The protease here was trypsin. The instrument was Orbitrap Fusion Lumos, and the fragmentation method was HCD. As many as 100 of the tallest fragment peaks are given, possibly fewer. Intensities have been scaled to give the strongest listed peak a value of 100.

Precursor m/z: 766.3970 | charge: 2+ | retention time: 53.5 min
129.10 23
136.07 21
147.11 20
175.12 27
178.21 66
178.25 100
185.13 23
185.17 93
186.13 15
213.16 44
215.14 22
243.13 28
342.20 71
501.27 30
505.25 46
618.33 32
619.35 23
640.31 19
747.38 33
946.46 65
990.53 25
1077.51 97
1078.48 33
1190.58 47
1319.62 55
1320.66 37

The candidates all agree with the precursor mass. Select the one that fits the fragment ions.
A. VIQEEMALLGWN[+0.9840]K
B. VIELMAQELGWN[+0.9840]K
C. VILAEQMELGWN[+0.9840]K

Final answer: B, VIELMAQELGWN[+0.9840]K. b and y ions that find a matching peak: 5 for A, 10 for B and 6 for C.

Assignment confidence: strong, 95%
Labelled peaks:
ion	m/z
y1	147.11
y4	505.25
y5	618.33
y6	747.38
y8	946.46
y9	1077.51
y10	1190.58
y11	1319.62
b2	213.16
b3	342.20
y1-H2O	129.10
a2	185.17
internal-IE-CO	215.14
internal-IE	243.13